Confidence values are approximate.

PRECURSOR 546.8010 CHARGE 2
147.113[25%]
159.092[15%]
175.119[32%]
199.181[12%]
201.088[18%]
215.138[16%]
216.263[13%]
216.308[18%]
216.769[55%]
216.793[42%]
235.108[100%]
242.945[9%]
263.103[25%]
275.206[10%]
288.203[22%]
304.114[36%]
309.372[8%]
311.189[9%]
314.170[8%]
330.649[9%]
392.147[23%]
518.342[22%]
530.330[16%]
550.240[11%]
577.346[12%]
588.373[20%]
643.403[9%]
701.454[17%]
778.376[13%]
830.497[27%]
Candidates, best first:
- DFEIAELKK	confident
PTMs: none | Elemental formula: C50H81N11O16 | Precursor mass error: +1.1 ppm | Intensity explained: 39% | Backbone bonds with an ion: 5 of 8 | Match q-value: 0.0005 | From protein: Thyroid hormone receptor interactor 11 (TRIP11, A0A3Q1MQ84) | Position in protein: 771-779 | Observed mass: 1091.587 Da | Order not shown by the fragments: D1-F2, A5-L7
Labelled peaks:
  235.108 a2+
  830.497 y7+
  263.103 b2+
  147.113 y1+
  392.147 b3+
  588.373 y5+
  701.454 y6+
  275.206 y2+
  314.170 internal EIA

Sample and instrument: The biological source of the sample is Bos taurus. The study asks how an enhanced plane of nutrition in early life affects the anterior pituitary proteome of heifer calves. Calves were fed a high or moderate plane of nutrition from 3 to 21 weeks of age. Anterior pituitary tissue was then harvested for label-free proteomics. Recorded for this sample: material: anterior pituitary; time: 21 weeks of age. Peptides were produced with trypsin as the protease. The spectra come from Q Exactive HF, and fragmentation was by HCD.